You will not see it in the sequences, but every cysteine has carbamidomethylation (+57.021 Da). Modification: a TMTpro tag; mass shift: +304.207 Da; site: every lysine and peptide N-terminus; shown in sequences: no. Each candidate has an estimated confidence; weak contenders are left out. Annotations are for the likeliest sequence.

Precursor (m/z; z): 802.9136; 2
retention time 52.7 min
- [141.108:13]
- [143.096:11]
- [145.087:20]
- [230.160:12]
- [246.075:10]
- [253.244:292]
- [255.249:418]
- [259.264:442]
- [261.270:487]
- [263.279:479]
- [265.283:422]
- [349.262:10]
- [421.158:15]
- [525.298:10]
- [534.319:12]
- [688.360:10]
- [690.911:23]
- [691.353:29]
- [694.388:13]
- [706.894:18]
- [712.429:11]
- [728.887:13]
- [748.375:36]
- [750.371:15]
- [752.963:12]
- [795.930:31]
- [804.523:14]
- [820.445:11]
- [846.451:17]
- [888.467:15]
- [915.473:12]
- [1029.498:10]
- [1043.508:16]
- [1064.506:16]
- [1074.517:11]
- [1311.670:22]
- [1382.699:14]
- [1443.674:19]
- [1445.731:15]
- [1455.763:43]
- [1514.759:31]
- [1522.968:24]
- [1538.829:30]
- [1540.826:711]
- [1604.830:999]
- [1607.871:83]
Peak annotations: a(2) at 534.319 | b(3) at 691.353 | y(3)-CH4SO at 694.388 | b(4) at 748.375 | y(6) at 1043.508 | precursor at 1604.830
Putative peptide: QEEGVCM(+15.99)K
Conf.: probable, 90%
PTMs: oxidation on M7; Elemental formula: C54[13C]14H115N13[15N]4O22S2; Precursor error: -4.3 ppm; Intensity explained: 22%; Cleavages seen: 3 of 7; Taxon: Cricetulus griseus; Precursor neutral mass: 1603.813 Da; Order not fixed by the main ion series: Q1-E2, V5-K8

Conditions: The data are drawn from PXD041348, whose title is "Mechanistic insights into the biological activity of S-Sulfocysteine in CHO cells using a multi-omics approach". Taxonomy: Cricetulus griseus. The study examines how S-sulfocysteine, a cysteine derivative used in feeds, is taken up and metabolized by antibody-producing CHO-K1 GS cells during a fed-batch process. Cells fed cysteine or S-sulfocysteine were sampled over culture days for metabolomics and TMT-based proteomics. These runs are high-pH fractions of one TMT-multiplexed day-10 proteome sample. Conditions of this sample: run type: fraction series; strain: CHO-K1 GS; material: cells; extract: tryptic peptides, high pH reversed-phase fraction; fraction: fraction 2. Proteolysis was carried out with trypsin. The instrument used was timsTOF Pro.